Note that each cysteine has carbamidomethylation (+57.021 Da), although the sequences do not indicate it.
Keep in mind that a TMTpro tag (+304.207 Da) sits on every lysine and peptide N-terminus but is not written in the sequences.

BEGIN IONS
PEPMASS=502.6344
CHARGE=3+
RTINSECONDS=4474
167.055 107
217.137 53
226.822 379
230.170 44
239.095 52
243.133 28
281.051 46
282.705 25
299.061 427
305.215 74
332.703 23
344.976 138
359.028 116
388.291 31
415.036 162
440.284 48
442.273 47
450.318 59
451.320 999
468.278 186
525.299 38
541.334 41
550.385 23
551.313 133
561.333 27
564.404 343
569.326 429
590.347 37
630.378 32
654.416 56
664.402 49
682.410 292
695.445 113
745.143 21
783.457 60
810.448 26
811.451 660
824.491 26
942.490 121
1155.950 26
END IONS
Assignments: 451.32 y1, 564.40 y2, 282.71 y2++, 695.45 y3, 824.49 y4, 468.28 b1, 569.33 b2, 682.41 b3, 811.45 b4, 942.49 b5, 551.31 b2-H2O, 664.40 b3-H2O, 440.28 a1, 541.33 a2, 654.42 a3, 783.46 a4, 243.13 internal-LE, 305.22 tag ion
Peptide: YTLEMIK [confident, 99%]
Calculated monoisotopic mass: 1504.8820 Da; Mass error: -0.4 ppm; Share of listed intensity explained: 66%; Backbone bonds with an ion: 6 of 6; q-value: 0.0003; Measured neutral mass: 1504.881 Da

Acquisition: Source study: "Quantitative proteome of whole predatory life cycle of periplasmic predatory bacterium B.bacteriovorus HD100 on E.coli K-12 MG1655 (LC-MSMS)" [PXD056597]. Derived from Bdellovibrio bacteriovorus HD100. The sample: strain: HD100 and K-12 MG1655; material: cell pellet; genotype: wild type; medium: Ca/HEPES buffer. Protease used: trypsin. Instrument used: Orbitrap Fusion Lumos.